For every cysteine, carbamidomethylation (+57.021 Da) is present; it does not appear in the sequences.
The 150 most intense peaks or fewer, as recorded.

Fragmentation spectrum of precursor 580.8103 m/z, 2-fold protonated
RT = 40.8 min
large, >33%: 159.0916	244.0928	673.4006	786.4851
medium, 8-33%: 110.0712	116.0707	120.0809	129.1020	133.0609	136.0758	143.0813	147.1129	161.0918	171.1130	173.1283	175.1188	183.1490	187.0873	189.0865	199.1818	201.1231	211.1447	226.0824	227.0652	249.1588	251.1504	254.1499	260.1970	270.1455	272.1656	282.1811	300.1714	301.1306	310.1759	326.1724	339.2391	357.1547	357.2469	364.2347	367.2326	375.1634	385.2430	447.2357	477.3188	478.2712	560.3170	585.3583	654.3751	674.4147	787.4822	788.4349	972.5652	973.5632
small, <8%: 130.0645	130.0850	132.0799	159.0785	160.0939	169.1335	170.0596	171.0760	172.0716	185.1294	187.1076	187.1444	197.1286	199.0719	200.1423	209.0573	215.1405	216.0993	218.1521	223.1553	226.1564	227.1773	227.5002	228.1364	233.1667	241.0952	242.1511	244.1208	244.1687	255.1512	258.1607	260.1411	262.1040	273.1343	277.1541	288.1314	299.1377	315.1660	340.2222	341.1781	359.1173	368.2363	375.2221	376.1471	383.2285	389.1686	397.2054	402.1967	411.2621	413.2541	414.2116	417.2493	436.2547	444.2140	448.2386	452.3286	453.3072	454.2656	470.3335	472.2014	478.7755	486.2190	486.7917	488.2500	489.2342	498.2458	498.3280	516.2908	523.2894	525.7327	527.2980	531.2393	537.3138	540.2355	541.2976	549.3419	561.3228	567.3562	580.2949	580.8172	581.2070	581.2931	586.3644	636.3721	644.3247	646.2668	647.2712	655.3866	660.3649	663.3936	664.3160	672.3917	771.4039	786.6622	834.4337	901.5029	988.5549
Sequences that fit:
1. IGTIISSLNEN 99%
Formula: C49H85N13O19 | Mass error: -2.1 ppm | Share of listed intensity explained: 17% | Cleavages seen: 8 of 10 | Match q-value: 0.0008 | Protein's organism: Bos taurus | Cleavage: one end was not made by the enzyme | Residues the ladder does not order: I1-G2, T3-I4
Explained peaks: y2-H2O 244.0928, b3-H2O 254.1499, y1 133.0609, b6 585.3583, b4-H2O 367.2326, b4 385.2430, a4 357.2469, b2 171.1130, b7-H2O 654.3751, y3-NH3 359.1173, b3-H2O 13C 255.1512, y3 376.1471, b7 672.3917, y6-NH3 646.2668, a5 470.3335, y4-NH3 472.2014, a3 244.1687, b5 498.3280, y2 262.1040, b6-H2O 567.3562, b4-H2O 13C 368.2363, y6-NH3 13C 647.2712, b6 13C 586.3644, y4 489.2342

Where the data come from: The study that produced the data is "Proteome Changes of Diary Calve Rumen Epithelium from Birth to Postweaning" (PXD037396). Species: Bos taurus. Sample details: strain: Holstein; material: rumen epithelium. Proteolysis was carried out with trypsin. The peptide ions were fragmented by HCD; the mass spectrometer was Q Exactive HF.